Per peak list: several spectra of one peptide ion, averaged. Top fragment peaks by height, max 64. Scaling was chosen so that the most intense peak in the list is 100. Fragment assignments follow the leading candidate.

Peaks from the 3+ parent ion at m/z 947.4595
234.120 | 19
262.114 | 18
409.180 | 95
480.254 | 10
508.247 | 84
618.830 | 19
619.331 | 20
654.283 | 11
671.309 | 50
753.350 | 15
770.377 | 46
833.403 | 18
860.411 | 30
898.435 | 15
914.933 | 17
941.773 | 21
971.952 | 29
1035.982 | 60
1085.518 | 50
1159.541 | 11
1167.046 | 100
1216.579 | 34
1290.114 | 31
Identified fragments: 618.830 -> y11++; 833.403 -> y15++; 914.933 -> y16++; 971.952 -> y17++; 1035.982 -> y18++; 1085.518 -> y19++; 1167.046 -> y20++; 1216.579 -> y21++; 1290.114 -> y22++; 860.411 -> y22+++; 262.114 -> b2; 409.180 -> b3; 508.247 -> b4; 671.309 -> b5; 770.377 -> b6; 898.435 -> b7; 654.283 -> b5-NH3; 753.350 -> b6-NH3; 234.120 -> a2; 480.254 -> a4; 941.773 -> prec-NH3+++; 619.331 -> y11++ 13C
Putative IDs: {"NFFVYVQNYNEADPVTHQGLDLTR": "strong"}
Mods: none
Chemical formula: C128H186N34O40
Monoisotopic mass: 2839.3566 Da
Matched intensity: 99%
Order not shown by the fragments: N1-F2, N10-D13, P14-R24

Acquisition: Species: Zea mays. Ions fragmented via CID.